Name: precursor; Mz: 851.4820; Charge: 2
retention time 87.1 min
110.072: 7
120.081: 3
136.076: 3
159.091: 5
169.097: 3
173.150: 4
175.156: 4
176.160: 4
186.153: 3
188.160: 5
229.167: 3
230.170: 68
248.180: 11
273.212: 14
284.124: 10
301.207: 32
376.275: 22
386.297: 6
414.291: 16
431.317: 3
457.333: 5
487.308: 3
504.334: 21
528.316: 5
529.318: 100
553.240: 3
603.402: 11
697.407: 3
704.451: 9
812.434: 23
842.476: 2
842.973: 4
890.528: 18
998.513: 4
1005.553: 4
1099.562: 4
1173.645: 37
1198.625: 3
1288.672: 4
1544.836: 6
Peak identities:
- 376.275: y1
- 504.334: y2
- 603.402: y3
- 704.451: y4
- 890.528: y5
- 1005.553: y6
- 1173.645: y8
- 1288.672: y9
- 301.207: b1
- 414.291: b2
- 529.318: b3
- 697.407: b5
- 812.434: b6
- 998.513: b7
- 1099.562: b8
- 1198.625: b9
- 487.308: y2-NH3
- 273.212: a1
- 386.297: a2
- 842.476: precursor-H2O++
- 842.973: precursor-NH3++
- 169.097: PA internal
- 284.124: DPA internal
- 159.091: immonium W
- 230.170: tag ion
Hits:
#1 [+229.1629]-ALDPADWTVQK[+229.1629] - 99%
Mods: a TMT 6/10/11-plex tag on the N-terminus and a TMT 6/10/11-plex tag on K11
Molecular formula: C72[13C]8H126N16[15N]2O22
Precursor error: -0.5 ppm
Matched intensity: 86%
Cleavages seen: 9 of 10
Measured neutral mass: 1700.949 Da

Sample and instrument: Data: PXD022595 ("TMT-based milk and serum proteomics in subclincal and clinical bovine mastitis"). The biological source of the sample is Bos taurus. Recorded for this sample: material: serum. The peptides result from digestion with trypsin. Spectra from Q Exactive.